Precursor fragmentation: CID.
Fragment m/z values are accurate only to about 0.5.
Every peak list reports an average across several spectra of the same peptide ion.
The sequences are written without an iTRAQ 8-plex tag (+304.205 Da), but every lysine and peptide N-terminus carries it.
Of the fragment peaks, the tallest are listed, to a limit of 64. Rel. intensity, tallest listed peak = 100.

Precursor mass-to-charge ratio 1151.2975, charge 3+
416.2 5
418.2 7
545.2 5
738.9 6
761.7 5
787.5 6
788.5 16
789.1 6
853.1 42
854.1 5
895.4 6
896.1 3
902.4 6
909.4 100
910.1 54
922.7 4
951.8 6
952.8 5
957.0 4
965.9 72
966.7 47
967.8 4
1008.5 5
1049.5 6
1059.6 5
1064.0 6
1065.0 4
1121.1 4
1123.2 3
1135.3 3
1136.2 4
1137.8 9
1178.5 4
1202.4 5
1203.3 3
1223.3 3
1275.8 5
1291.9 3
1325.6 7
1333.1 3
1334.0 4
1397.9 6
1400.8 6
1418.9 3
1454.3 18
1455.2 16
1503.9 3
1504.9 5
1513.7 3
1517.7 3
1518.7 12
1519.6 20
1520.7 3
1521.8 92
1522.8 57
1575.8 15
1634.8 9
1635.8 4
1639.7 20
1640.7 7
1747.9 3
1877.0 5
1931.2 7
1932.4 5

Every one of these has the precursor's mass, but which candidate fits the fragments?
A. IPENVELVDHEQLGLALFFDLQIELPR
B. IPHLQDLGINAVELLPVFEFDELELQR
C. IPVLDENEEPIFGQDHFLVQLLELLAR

B
Series b and y, matched ions: 5 for A, 33 for B and 3 for C.

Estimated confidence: very high
Ion assignments: b14²⁺ (909.4); y12 (1521.8); b15²⁺ (965.9); y12+i (1522.8); b13²⁺ (853.1); b26²⁺ (1639.7); b23²⁺ (1454.3); b12²⁺ (788.5); b12 or b25²⁺ (1575.8); b24²⁺ (1518.7); y13 (1634.8); y19²⁺ or b18²⁺ (1137.8); b1 (418.2); y10 (1325.6); b15 (1931.2); y7 (902.4); y24²⁺ (1400.8); y8 (1049.5); b22²⁺ (1397.9); y6 (787.5); b11²⁺ (738.9); b15+i (1932.4); y3 (416.2); b20²⁺ (1275.8); y4 (545.2); b19²⁺ (1202.4); y15 (1877.0); b6 (1008.5); y13+i (1635.8); y9 (1178.5); y26²⁺ (1517.7); b9 (1291.9); b21²⁺ (1333.1); y14 (1747.9)